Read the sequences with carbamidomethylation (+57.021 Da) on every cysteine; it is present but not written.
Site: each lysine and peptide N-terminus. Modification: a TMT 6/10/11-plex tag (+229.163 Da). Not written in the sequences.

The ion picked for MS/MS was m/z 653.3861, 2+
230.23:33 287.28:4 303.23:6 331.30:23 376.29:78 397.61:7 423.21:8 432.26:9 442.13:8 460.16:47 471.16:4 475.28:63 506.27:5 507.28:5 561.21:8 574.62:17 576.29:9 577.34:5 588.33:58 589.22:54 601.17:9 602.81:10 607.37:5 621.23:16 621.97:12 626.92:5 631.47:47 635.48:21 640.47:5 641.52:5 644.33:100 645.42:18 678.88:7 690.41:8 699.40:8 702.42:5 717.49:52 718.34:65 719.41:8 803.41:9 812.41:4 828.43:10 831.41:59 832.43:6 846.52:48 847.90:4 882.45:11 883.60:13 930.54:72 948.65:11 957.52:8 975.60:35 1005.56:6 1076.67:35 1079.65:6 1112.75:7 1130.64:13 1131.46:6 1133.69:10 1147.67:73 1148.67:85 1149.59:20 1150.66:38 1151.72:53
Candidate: TEEEIVK (confidence 0.99)
Modified residues: only the fixed ones
Chemical formula: C52[13C]8H102N10[15N]2O19
Calculated mass: 1304.7593 Da
Bonds covered: 6 of 6
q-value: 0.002
Protein's organism: Paratrimastix pyriformis
Neutral mass: 1304.758 Da
Order not fixed by the main ion series: none
What each peak is: 303.23 -> a1+, 331.30 -> b1+, 376.29 -> y1+, 432.26 -> a2+, 442.13 -> b2-H2O+, 460.16 -> b2+, 475.28 -> y2+, 561.21 -> a3+, 588.33 -> y3+, 644.33 -> p-H2O++, 690.41 -> a4+, 699.40 -> y4-H2O+, 717.49 -> y4+, 718.34 -> b4+, 719.41 -> b4+ M+1, 803.41 -> a5+, 828.43 -> y5-H2O+, 831.41 -> b5+, 832.43 -> b5+ M+1, 846.52 -> y5+, 930.54 -> b6+, 957.52 -> y6-H2O+, 975.60 -> y6+

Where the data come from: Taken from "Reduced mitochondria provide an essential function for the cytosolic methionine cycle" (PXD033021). The sample was sourced from Paratrimastix pyriformis. Sample conditions: material: cells; tmt channels: differential centrifugation subcellular fractions (LOPIT). For digestion, trypsin was used. Spectra from Orbitrap Fusion, fragmentation method CID. MS2 resolution: low (0.5 m/z tolerance).